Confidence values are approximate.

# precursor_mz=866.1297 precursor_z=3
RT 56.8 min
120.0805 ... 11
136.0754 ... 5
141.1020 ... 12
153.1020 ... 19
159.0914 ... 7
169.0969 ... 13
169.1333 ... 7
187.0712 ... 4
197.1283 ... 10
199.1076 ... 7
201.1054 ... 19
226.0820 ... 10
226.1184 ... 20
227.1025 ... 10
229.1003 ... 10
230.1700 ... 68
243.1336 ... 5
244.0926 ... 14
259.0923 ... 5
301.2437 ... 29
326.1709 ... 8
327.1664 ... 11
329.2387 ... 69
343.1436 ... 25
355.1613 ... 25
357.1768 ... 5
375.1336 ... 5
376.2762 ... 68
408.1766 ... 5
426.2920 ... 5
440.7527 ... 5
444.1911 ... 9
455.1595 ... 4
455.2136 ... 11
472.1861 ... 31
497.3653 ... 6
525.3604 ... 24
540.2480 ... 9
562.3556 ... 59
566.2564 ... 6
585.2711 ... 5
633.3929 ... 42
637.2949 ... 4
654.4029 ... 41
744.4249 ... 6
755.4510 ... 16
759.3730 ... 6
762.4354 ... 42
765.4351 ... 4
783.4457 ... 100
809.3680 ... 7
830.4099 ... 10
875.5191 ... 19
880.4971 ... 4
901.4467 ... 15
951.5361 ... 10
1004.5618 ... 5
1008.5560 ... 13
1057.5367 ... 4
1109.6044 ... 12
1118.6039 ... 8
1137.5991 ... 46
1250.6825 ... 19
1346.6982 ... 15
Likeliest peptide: (tmt)-VPVEEPAGELPMNEIEAWK(tmt) - 99%
PTMs: a TMT 6/10/11-plex tag on the N-terminus and a TMT 6/10/11-plex tag on K19; Chemical formula: C112[13C]8H188N24[15N]2O35S; Mass error: +0.5 ppm; Share of listed intensity explained: 89%; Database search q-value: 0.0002; Protein: 5'-3' exonuclease PLD3 (Pld3, Q5FVH2); Position in protein: 12-30; Protein's organism: Rattus norvegicus; Precursor neutral mass: 2595.367 Da
Fragment ions:
141.1020	int(PA-CO)
159.0914	immonium W
169.0969	int(PA)
169.1333	int(PV-CO)
187.0712	int(GE)
197.1283	int(PV)
199.1076	int(EP-CO)
201.1054	int(PM-CO)
226.0820	int(NE-H2O)
226.1184	int(PAG)
227.1025	int(EP)
229.1003	int(PM)
230.1700	whole tag
243.1336	int(EL)
244.0926	int(NE)
259.0923	int(EE)
301.2437	a_1
326.1709	int(PVE)
329.2387	b_1
343.1436	int(PMN)
355.1613	int(EPAG)
357.1768	int(NEI)
375.1336	int(MNE)
376.2762	y_1
426.2920	b_2
455.2136	int(PVEE)
472.1861	int(PMNE)
497.3653	a_3
525.3604	b_3
562.3556	y_2
585.2711	int(PMNEI)
633.3929	y_3
654.4029	b_4
744.4249	y_4-H2O
755.4510	a_5
762.4354	y_4
765.4351	b_5-H2O
783.4457	b_5
875.5191	y_5
880.4971	b_6
951.5361	b_7
1004.5618	y_6
1008.5560	b_8
1109.6044	a_9
1118.6039	y_7
1137.5991	b_9
1250.6825	b_10
1346.6982	y_9

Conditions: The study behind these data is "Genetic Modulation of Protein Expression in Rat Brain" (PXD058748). The analysed material came from Rattus norvegicus. The digesting enzyme was trypsin. Instrument and fragmentation method: Orbitrap Fusion, HCD.